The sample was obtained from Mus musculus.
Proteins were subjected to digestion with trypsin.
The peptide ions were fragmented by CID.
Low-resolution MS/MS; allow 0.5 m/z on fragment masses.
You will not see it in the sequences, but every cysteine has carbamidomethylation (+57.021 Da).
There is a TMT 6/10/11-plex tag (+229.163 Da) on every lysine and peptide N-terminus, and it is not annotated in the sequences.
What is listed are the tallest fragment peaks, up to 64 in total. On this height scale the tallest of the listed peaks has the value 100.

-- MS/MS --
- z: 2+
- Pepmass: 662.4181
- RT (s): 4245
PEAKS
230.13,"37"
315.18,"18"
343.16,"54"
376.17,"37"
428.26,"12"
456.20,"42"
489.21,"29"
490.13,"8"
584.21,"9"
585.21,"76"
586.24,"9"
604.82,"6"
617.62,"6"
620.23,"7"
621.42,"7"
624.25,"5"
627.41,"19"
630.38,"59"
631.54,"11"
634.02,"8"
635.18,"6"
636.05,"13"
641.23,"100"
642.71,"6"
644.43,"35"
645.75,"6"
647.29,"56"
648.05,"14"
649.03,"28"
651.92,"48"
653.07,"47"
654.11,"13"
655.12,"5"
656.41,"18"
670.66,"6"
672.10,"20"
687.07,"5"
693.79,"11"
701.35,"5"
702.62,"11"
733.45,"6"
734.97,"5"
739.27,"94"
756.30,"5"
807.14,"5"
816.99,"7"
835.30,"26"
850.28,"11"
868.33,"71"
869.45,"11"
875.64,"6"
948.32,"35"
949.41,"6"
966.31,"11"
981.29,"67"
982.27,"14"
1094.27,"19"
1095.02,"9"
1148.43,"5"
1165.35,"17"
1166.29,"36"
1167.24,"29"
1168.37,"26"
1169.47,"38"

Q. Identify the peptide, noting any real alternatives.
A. LLESYLK, probability 99%

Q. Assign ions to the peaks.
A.
ion	m/z
a1	315.18
b1	343.16
y1	376.17
a2	428.26
b2	456.20
y2	489.21
y2 M+1	490.13
b3	585.21
b3 M+1	586.24
y4	739.27
b5	835.30
y5-H2O	850.28
y5	868.33
y5 M+1	869.45
b6	948.32
b6 M+1	949.41
y6	981.29
y6 M+1	982.27

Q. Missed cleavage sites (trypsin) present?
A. None were missed.